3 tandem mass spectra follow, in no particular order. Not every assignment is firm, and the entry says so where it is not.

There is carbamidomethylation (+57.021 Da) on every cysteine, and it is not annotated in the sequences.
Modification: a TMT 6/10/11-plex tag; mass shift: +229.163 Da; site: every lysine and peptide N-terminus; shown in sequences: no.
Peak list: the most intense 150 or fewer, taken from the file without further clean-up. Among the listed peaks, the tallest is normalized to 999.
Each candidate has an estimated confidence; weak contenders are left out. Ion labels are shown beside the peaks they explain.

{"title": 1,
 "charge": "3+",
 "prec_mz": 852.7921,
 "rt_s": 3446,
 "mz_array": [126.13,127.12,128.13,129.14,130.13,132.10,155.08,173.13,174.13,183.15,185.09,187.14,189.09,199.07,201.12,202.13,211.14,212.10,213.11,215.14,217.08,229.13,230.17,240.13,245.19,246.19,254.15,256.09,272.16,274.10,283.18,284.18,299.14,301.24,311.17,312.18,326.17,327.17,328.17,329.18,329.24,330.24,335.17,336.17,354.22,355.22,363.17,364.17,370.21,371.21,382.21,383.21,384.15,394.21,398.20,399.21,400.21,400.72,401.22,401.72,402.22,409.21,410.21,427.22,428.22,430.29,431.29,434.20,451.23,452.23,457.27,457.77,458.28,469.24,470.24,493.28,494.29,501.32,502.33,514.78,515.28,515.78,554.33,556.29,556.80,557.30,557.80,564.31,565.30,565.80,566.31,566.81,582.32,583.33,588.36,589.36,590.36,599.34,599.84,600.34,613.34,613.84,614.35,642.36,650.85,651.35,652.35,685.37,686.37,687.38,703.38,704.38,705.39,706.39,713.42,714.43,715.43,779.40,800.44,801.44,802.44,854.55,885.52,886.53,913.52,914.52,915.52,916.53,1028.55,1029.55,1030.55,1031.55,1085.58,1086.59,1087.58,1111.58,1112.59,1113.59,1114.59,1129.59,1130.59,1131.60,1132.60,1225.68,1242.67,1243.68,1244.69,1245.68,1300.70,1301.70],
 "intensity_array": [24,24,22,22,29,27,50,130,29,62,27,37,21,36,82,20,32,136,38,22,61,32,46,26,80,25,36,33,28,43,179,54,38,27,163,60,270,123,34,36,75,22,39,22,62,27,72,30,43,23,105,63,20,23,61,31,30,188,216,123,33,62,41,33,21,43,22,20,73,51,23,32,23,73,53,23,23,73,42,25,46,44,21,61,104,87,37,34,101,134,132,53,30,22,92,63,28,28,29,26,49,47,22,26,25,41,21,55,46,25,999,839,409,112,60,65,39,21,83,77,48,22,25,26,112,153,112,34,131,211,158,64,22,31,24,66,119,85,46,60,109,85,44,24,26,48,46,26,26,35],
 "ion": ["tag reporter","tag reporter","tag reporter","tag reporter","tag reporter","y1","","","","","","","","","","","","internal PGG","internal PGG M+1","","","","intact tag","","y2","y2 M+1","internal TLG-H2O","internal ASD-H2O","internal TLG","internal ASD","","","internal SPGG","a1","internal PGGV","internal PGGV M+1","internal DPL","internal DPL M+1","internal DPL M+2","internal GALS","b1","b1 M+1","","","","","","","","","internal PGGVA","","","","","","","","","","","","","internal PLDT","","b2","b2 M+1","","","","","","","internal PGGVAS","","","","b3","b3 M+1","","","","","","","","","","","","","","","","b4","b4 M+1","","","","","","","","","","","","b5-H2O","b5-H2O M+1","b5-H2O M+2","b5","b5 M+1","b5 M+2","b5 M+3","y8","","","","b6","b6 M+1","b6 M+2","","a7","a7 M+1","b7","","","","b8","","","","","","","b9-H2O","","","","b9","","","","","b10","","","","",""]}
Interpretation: VTASDPLDTLGSEGALSPGGVASLL (very high, 99%)
Cleavage: one end was not made by the enzyme

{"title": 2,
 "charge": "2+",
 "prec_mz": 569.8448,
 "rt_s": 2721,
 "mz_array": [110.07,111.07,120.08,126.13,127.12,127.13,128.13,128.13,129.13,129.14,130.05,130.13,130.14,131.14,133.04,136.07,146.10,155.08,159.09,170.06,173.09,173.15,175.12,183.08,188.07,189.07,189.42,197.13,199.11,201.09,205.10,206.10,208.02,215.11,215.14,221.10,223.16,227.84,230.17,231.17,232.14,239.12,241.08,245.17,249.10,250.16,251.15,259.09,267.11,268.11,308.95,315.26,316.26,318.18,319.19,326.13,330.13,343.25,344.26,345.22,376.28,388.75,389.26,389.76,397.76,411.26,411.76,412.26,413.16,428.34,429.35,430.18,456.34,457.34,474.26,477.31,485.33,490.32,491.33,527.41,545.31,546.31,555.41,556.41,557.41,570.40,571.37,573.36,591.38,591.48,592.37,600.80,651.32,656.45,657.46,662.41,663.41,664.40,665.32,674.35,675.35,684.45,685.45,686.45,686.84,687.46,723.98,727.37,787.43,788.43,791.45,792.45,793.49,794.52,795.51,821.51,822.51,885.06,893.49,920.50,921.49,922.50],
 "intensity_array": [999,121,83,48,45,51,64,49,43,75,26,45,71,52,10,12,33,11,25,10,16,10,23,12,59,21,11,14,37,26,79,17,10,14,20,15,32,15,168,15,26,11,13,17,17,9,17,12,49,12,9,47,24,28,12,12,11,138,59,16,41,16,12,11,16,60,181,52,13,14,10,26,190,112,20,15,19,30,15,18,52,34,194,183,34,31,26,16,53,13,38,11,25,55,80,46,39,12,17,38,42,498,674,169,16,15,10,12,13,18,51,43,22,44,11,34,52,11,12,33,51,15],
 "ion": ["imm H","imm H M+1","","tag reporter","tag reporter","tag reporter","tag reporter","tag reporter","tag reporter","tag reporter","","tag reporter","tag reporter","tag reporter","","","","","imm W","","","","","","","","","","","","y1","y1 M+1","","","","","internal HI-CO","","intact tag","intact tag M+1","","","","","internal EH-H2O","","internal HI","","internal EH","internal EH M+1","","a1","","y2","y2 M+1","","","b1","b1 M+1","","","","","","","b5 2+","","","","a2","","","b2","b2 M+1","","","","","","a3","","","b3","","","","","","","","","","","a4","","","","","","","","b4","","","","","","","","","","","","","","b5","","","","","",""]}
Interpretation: LLVEHIW (high, 95%)
Taxon: Homo sapiens
Cleavage: one end was not made by the enzyme

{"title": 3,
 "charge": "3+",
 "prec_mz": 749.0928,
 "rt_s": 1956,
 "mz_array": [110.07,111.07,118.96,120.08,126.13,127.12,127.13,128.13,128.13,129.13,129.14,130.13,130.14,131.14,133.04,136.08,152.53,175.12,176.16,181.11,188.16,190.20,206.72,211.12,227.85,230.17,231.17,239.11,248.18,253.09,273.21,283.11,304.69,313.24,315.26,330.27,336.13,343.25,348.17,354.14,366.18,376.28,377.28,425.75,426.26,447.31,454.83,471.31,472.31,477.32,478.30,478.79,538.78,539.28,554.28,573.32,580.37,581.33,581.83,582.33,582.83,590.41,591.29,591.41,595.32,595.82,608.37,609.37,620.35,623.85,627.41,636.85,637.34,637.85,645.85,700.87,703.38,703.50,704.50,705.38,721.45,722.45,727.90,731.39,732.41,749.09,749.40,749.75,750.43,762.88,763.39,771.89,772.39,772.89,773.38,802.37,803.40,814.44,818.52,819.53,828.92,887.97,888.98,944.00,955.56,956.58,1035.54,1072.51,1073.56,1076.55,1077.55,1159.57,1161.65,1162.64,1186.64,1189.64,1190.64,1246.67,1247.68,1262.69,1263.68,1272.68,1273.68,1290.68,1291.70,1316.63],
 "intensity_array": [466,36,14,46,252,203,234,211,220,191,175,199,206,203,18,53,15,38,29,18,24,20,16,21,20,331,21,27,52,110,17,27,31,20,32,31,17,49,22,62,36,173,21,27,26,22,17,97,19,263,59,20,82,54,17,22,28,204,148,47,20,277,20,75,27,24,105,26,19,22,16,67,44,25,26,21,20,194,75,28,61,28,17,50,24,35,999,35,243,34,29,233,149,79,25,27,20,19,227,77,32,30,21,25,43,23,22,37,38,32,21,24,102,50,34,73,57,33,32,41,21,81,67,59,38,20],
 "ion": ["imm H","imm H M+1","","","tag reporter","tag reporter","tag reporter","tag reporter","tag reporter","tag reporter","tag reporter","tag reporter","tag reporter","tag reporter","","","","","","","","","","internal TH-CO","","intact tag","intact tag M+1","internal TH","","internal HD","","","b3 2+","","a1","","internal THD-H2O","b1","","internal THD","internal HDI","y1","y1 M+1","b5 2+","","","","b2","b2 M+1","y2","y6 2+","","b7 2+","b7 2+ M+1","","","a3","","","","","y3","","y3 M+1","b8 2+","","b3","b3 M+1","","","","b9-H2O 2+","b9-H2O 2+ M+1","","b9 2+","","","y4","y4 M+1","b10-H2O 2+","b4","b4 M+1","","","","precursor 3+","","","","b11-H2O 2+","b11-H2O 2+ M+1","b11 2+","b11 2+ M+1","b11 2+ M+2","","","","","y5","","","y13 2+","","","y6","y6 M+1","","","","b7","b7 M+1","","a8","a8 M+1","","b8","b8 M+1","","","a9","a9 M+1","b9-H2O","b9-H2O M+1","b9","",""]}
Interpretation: LQHLEN(-nh3)ELTHDIITK (moderate, 75%)

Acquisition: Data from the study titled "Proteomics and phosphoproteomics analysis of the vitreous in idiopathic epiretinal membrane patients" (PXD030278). Sample: Homo sapiens. Experimental condition: material: vitreous humor. The protein sample was treated with trypsin for digestion. Note that the data were acquired on Orbitrap Exploris 480 with HCD fragmentation.